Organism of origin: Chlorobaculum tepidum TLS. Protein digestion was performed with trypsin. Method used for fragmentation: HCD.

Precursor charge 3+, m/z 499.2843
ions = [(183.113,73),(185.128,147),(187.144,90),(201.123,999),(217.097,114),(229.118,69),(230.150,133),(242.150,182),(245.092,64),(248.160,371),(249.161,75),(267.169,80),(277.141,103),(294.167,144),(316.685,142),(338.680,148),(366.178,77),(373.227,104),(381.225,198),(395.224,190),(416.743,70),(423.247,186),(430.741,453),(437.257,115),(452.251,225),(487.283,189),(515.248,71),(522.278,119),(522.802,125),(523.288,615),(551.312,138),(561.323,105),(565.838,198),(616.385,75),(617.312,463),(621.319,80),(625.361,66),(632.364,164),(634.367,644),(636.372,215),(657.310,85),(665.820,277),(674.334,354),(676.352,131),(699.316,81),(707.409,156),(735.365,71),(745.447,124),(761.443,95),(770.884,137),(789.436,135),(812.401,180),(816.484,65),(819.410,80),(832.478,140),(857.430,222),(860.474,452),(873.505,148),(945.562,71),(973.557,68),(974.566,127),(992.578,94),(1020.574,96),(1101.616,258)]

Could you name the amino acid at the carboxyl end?
The residue is lysine (K).

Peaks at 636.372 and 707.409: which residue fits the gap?
Gap 71.037: alanine (A), residue mass 71.037.

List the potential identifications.
DLHRPGLAIAGFTK
Confidence in the match: 99%

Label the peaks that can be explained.
- 185.13: internal LA
- 201.12: a2
- 229.12: b2
- 230.15: y2-H2O
- 242.15: internal GLA
- 248.16: y2
- 294.17: internal HR
- 338.68: b6++
- 366.18: b3
- 423.25: y12+++
- 430.74: b8++
- 452.25: y4
- 487.28: b9++
- 522.28: b4
- 522.80: b10++
- 523.29: y5
- 551.31: b11++
- 565.84: y11++
- 625.36: y12-H2O++
- 634.37: y12++
- 636.37: y6
- 676.35: b6
- 707.41: y7
- 761.44: a7
- 789.44: b7
- 832.48: a8
- 860.47: b8
- 945.56: a9
- 973.56: b9
- 974.57: y10
- 1101.62: b11